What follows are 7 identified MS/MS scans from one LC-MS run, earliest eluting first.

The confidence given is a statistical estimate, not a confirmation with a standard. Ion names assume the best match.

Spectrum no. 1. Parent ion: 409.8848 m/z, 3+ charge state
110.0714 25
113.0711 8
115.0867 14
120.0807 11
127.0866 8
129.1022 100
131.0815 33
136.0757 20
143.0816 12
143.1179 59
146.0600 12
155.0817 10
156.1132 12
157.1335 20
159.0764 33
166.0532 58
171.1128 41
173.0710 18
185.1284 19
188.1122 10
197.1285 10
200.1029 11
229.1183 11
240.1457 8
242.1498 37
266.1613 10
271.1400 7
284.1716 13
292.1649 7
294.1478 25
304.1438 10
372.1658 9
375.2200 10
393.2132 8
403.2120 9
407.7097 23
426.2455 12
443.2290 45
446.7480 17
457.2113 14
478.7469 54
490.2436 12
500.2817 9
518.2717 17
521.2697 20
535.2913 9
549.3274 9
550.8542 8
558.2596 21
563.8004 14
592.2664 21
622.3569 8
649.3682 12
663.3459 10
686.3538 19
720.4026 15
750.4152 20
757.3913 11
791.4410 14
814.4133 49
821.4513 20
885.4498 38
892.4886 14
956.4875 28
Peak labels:
131.0815,a2
136.0757,imm Y
159.0764,b2
166.0532,y1
200.1029,internal-AAG
242.1498,internal-GLA
271.1400,internal-AAGA
294.1478,y2
393.2132,y3-CH4SO
407.7097,y7++
443.2290,y8++
446.7480,y9-CH4SO++
457.2113,y3
478.7469,y9++
535.2913,y10++
558.2596,y4
563.8004,y11++
622.3569,y5-CH4SO
686.3538,y5
750.4152,y7-CH4SO
757.3913,y6
814.4133,y7
821.4513,y8-CH4SO
885.4498,y8
892.4886,y9-CH4SO
956.4875,y9
ID: TGLAAGAKTYKM[Oxidation]
Estimated probability: 99%
Chemical formula: C53H90N14O17S
Calculated mass: 1226.6329 Da
Cleavages seen: 11 of 11
Taxon: Homo sapiens
Neutral mass: 1226.633 Da

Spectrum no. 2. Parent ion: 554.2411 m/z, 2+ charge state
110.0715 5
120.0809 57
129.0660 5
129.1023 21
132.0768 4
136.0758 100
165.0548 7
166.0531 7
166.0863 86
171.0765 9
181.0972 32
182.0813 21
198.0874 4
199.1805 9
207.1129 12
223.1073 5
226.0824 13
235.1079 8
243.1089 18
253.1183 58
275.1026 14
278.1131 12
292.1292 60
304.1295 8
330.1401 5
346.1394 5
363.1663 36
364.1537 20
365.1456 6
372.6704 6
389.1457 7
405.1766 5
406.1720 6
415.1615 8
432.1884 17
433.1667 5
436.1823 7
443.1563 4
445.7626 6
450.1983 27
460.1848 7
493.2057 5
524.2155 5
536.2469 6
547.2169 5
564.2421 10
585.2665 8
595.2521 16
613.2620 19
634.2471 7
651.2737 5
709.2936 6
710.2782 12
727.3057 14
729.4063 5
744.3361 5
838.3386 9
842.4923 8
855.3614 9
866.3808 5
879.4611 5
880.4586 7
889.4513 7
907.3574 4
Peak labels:
120.0809,imm F
136.0758,imm Y
166.0863,y1
235.1079,y2-H2O
243.1089,internal-NQ
253.1183,y2
275.1026,b2-NH3
278.1131,internal-YN
292.1292,b2
330.1401,internal-NQS
346.1394,b3-NH3
363.1663,b3
364.1537,y3-NH3
365.1456,internal-SYN
406.1720,internal-YNQ
432.1884,b4-H2O
436.1823,internal-ASYN
450.1983,b4
493.2057,internal-SYNQ
585.2665,a5
595.2521,b5-H2O
613.2620,b5
709.2936,b6-H2O
710.2782,b6-NH3
727.3057,b6
838.3386,b7-NH3
855.3614,b7
ID: YQASYNQSF
Estimated probability: 98%
Chemical formula: C50H66N12O17
Calculated mass: 1106.4669 Da
Cleavages seen: 7 of 8
Taxon: Homo sapiens
Neutral mass: 1106.468 Da

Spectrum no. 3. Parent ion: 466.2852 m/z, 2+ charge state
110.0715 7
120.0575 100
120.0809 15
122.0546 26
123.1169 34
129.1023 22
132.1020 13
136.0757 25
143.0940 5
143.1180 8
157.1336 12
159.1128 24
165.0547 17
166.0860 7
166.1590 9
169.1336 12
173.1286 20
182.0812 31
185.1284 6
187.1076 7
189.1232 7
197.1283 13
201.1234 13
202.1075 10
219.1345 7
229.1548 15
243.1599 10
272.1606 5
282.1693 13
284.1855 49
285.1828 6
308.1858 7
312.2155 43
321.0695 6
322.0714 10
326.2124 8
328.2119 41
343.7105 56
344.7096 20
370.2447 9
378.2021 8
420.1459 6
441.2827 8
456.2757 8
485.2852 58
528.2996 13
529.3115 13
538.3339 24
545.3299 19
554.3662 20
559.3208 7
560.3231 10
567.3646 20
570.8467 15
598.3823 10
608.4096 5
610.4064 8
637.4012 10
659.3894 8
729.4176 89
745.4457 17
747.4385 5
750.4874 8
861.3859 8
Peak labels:
136.0757,imm Y
157.1336,a2
182.0812,y1
185.1284,b2
326.2124,b7++
378.2021,y3
441.2827,b5
554.3662,b6
747.4385,y7
750.4874,b8
ID: IAKAGIPVY
Estimated probability: 90%
Chemical formula: C45H74N10O11
Calculated mass: 930.5539 Da
Cleavages seen: 5 of 8
Taxon: Homo sapiens
Neutral mass: 930.556 Da

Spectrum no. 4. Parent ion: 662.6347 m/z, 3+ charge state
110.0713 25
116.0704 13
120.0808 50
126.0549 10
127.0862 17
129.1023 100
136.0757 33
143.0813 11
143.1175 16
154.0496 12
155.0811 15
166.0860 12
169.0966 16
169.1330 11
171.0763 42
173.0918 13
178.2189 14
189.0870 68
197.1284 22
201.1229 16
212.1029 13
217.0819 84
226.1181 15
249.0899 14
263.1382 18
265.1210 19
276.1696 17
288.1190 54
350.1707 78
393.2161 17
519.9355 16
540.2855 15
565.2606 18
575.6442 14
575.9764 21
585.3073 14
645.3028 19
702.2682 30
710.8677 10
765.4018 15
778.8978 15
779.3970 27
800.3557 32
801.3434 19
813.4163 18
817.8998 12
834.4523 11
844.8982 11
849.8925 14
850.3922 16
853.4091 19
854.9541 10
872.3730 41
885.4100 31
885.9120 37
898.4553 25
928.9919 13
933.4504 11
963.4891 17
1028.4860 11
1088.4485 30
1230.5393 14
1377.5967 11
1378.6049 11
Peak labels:
120.0808,imm F
189.0870,a2
201.1229,y2-CH4SO
217.0819,b2
265.1210,y2
288.1190,b3
393.2161,y3
540.2855,y4
800.3557,y13++
834.4523,y7-CH4SO
849.8925,y14++
850.3922,y14++ M+1
853.4091,y15-CH4SO++
885.4100,y15++
885.9120,y15++ M+1
898.4553,y7
1088.4485,b10
ID: SEAVADREDDPNFFKM[Oxidation]V
Estimated probability: 90%
Chemical formula: C85H128N22O31S
Calculated mass: 1984.8837 Da
Cleavages seen: 7 of 16
Taxon: Homo sapiens
Neutral mass: 1984.882 Da

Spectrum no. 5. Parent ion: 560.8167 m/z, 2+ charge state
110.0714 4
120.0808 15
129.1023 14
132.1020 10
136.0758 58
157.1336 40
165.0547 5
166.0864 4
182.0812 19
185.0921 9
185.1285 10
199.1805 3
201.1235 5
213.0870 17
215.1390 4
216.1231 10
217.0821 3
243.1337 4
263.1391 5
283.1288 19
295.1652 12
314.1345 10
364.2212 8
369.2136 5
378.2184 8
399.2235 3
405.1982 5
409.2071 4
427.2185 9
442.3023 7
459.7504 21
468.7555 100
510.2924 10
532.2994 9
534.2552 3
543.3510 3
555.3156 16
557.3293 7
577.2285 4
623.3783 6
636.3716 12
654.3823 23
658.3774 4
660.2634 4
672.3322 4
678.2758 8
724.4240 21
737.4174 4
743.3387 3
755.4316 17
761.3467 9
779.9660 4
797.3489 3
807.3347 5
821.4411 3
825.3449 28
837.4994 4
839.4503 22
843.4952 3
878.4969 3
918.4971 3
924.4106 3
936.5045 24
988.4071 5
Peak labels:
136.0758,imm Y
157.1336,a2
182.0812,y1
185.0921,internal-PD-CO
185.1285,b2
201.1235,internal-VT
213.0870,internal-PD
215.1390,internal-TL
217.0821,internal-DT
283.1288,y2
314.1345,internal-PDT
427.2185,internal-LPDT
442.3023,internal-TLKV
459.7504,y8-H2O++
468.7555,y8++
510.2924,y4
555.3156,internal-PDTLK
623.3783,y5
654.3823,internal-PDTLKV
724.4240,y6
821.4411,y7-H2O
839.4503,y7
918.4971,y8-H2O
936.5045,y8
ID: ALPDTLKVTY
Estimated probability: 99%
Chemical formula: C52H85N11O16
Calculated mass: 1119.6176 Da
Cleavages seen: 7 of 9
Taxon: Homo sapiens
Neutral mass: 1119.619 Da
Probable second peptide in the scan: KAM[Oxidation]DDTFYL, charge 2, m/z 560.26; its peaks: y1 132.1020, y2 295.1652, b5 577.2285, b6 678.2758, b7 825.3449, b8 988.4071

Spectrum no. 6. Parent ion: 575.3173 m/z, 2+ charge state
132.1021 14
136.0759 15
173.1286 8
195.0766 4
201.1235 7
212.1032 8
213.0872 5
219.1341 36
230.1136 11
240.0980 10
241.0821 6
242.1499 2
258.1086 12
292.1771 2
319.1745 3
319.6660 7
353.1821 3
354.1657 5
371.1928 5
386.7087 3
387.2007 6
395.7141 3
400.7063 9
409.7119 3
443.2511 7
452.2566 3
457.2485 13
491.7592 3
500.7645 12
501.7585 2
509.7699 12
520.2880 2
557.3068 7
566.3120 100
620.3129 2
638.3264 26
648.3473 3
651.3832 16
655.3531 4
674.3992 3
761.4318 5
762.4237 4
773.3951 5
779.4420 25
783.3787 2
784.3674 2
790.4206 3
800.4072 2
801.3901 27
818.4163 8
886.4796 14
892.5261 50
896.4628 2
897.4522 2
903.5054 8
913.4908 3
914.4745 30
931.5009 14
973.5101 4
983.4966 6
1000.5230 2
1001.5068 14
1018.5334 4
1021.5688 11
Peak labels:
132.1021,y1
136.0759,imm Y
201.1235,y2-H2O
219.1341,y2
230.1136,a2
240.0980,b2-H2O
241.0821,b2-NH3
242.1499,internal-LQ
258.1086,b2
319.1745,b5-H2O++
319.6660,b5-NH3++
353.1821,b3-H2O
354.1657,b3-NH3
371.1928,b3
400.7063,b6-H2O++
409.7119,b6++
457.2485,b7-H2O++
500.7645,b8-H2O++
509.7699,b8++
520.2880,internal-RYLS
566.3120,p-H2O++
638.3264,b5-NH3
651.3832,y5
655.3531,b5
761.4318,y6-H2O
779.4420,y6
790.4206,a6
800.4072,b6-H2O
801.3901,b6-NH3
818.4163,b6
892.5261,y7
903.5054,a7
913.4908,b7-H2O
914.4745,b7-NH3
931.5009,b7
1000.5230,b8-H2O
1001.5068,b8-NH3
1018.5334,b8
1021.5688,y8
ID: QELQRYLSL
Estimated probability: 99%
Chemical formula: C51H84N14O16
Calculated mass: 1148.6190 Da
Cleavages seen: 8 of 8
Taxon: Homo sapiens
Neutral mass: 1148.620 Da

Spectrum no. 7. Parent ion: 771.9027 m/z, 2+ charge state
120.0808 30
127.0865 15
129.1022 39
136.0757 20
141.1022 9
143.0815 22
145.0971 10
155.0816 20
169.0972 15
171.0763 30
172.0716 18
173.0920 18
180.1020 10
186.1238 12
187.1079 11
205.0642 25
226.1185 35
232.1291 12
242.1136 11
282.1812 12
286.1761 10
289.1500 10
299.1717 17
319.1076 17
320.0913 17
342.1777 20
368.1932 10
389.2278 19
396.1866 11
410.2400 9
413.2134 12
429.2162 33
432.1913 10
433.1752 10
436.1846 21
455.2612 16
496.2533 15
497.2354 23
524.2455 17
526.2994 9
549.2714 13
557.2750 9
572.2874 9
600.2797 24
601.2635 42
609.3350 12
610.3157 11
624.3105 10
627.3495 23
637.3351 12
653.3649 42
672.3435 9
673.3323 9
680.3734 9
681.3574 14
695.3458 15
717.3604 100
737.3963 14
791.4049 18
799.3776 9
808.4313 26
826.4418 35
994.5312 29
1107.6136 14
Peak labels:
145.0971,a2
155.0816,b2-H2O
173.0920,b2
226.1185,internal-GAP
232.1291,y2
282.1812,internal-PAL
286.1761,b3
289.1500,y3
299.1717,internal-NLA
319.1076,internal-M[Oxidation]GN
342.1777,internal-IGGN
429.2162,internal-PALM[Oxidation]
432.1913,internal-LM[Oxidation]GN
436.1846,y4
496.2533,b6-H2O
497.2354,b6-NH3
549.2714,y5
600.2797,internal-PALM[Oxidation]GN
609.3350,b7-H2O
610.3157,b7-NH3
627.3495,b7
653.3649,y7-CH4SO
680.3734,b8-H2O
681.3574,b8-NH3
717.3604,y7
737.3963,b9-H2O
808.4313,b10-H2O
826.4418,b10
994.5312,b12
1107.6136,b13
ID: TAIGGNLAGAPALM[Oxidation]GNV
Estimated probability: 99%
Chemical formula: C65H111N19O22S
Calculated mass: 1541.7872 Da
Cleavages seen: 8 of 16
Taxon: Homo sapiens
Neutral mass: 1541.791 Da

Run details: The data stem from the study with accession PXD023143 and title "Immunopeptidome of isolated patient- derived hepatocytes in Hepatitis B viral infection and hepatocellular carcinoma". Biological source: Homo sapiens. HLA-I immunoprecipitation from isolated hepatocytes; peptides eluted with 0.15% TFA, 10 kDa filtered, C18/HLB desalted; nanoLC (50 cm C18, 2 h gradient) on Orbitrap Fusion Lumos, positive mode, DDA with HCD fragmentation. Sample conditions: extract: HLA-I bound peptides (immunoprecipitation). Data were acquired on peptides that had not been treated with a protease. The instrument in this experiment was Orbitrap Fusion Lumos; ions were fragmented by HCD.